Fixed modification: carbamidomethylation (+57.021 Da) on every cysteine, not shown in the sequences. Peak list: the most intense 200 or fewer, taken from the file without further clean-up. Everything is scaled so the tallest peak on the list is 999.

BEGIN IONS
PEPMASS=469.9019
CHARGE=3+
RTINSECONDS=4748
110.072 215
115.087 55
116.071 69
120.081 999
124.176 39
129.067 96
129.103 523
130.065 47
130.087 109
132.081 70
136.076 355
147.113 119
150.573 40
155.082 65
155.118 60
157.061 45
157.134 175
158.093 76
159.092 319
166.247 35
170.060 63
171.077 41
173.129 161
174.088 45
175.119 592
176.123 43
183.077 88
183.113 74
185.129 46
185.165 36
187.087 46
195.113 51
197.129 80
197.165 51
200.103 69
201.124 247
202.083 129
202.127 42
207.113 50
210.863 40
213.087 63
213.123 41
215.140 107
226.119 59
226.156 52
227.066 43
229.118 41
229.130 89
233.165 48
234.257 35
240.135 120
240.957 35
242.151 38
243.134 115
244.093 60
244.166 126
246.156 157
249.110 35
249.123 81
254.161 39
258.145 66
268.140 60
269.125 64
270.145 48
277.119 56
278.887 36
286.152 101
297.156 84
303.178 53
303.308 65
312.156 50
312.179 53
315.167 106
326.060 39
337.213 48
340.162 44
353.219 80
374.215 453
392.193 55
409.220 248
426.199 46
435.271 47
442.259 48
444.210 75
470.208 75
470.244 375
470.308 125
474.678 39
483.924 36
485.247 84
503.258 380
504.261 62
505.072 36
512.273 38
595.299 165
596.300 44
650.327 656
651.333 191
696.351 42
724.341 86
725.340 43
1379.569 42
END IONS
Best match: NSLENSLFEAQR (0.99)
Modifications: none | Mass error: +3.5 ppm | Explained intensity: 38% | Backbone bonds with an ion: 8 of 11 | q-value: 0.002 | Protein match: Ciliary rootlet coiled-coil protein 2 (Crocc2, F6XLV1) | Organism: Mus musculus | Neutral mass: 1406.684 Da
Explained peaks: 120.081: F immonium, 158.093: y1-NH3, 174.088: a2, 175.119: y1, 176.123: y1 iso1, 202.083: b2, 286.152: y2-NH3, 297.156: b3-H2O, 303.178: y2, 315.167: b3, 374.215: y3, 426.199: b4-H2O, 444.210: b4, 485.247: y4-H2O, 503.258: y4, 504.261: y4 iso1, 595.299: y10-NH3^2, 650.327: y5, 651.333: y5 iso1

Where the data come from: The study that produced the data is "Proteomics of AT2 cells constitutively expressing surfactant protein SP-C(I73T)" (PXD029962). The sample was taken from Mus musculus. Conditions of this sample: strain: C57BL/6J; material: isolated lung alveolar type 2 cells; genotype: Sftpc I73T knock-in (I73T/CreERT). Digested with trypsin. Setup: Q Exactive HF, HCD.